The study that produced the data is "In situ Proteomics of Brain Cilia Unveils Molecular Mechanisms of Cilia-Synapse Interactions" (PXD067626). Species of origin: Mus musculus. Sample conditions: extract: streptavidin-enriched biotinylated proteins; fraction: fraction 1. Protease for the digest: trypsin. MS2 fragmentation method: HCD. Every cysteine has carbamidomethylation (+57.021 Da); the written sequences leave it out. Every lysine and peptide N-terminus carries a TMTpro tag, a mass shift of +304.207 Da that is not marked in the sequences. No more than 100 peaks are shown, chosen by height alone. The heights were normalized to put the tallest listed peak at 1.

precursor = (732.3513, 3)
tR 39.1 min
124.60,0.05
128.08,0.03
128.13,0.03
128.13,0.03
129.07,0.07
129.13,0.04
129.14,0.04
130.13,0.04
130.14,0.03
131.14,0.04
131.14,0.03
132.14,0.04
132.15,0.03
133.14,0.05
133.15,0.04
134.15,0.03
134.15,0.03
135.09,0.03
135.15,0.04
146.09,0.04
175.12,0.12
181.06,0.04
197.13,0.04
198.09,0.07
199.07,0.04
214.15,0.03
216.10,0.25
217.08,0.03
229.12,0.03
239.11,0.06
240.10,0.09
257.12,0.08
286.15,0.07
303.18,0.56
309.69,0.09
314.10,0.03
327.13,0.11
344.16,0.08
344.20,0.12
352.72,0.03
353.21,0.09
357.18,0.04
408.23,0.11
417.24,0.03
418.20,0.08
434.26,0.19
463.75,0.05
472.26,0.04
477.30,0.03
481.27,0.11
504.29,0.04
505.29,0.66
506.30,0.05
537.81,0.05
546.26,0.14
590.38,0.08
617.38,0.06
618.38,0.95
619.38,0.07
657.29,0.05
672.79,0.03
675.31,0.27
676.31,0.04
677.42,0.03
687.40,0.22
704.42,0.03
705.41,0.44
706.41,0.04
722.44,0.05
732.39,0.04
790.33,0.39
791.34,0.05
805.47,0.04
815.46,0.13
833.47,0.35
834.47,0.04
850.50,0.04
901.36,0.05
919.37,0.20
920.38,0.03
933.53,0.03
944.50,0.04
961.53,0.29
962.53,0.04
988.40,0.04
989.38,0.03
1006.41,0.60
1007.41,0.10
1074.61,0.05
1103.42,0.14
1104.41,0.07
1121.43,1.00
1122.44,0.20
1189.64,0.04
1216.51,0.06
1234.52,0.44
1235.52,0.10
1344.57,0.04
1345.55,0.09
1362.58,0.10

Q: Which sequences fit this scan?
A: EALSQQLDSEDEQDQR [near certain]

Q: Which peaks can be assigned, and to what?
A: 128.13 = reporter, 128.13 = reporter, 129.13 = reporter, 129.14 = reporter, 130.13 = reporter, 130.14 = reporter, 131.14 = reporter, 131.14 = reporter, 132.14 = reporter, 132.15 = reporter, 133.14 = reporter, 133.15 = reporter, 134.15 = reporter, 134.15 = reporter, 135.15 = reporter, 175.12 = y1, 198.09 = int SQ-H2O, 199.07 = int SE-H2O, 216.10 = int SQ, 217.08 = int SE, 229.12 = int LD, 257.12 = int QQ, 286.15 = y2-NH3, 303.18 = y2, 344.16 = int SQQ, 357.18 = int QLD, 418.20 = y3, 434.26 = b1, 477.30 = a2, 505.29 = b2, 506.30 = b2 isotope, 546.26 = y4, 590.38 = a3, 618.38 = b3, 619.38 = b3 isotope, 657.29 = y5-H2O, 672.79 = y11-H2O++, 675.31 = y5, 676.31 = y5 isotope, 677.42 = a4, 687.40 = b4-H2O, 705.41 = b4, 706.41 = b4 isotope, 790.33 = y6, 791.34 = y6 isotope, 805.47 = a5, 815.46 = b5-H2O, 833.47 = b5, 834.47 = b5 isotope, 901.36 = y7-H2O, 919.37 = y7, 920.38 = y7 isotope, 933.53 = a6, 944.50 = b6-NH3, 961.53 = b6, 962.53 = b6 isotope, 988.40 = y8-H2O, 989.38 = y8-NH3, 1006.41 = y8, 1007.41 = y8 isotope, 1074.61 = b7, 1103.42 = y9-H2O, 1104.41 = y9-NH3, 1121.43 = y9, 1122.44 = y9 isotope, 1189.64 = b8, 1216.51 = y10-H2O, 1234.52 = y10, 1235.52 = y10 isotope, 1344.57 = y11-H2O, 1345.55 = y11-NH3, 1362.58 = y11

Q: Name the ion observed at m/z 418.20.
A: m/z 418.20 is identified as y3, representing the last 3 residues (DQR), charge 1+.

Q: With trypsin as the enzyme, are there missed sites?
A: Zero.

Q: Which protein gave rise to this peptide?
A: ADP-ribosylation factor-like protein 13B (Arl13b, Q640N2), residues 320 to 335.

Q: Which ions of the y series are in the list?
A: y1, y2, y3, y4, y5, y6, y7, y8, y9, y10 and y11.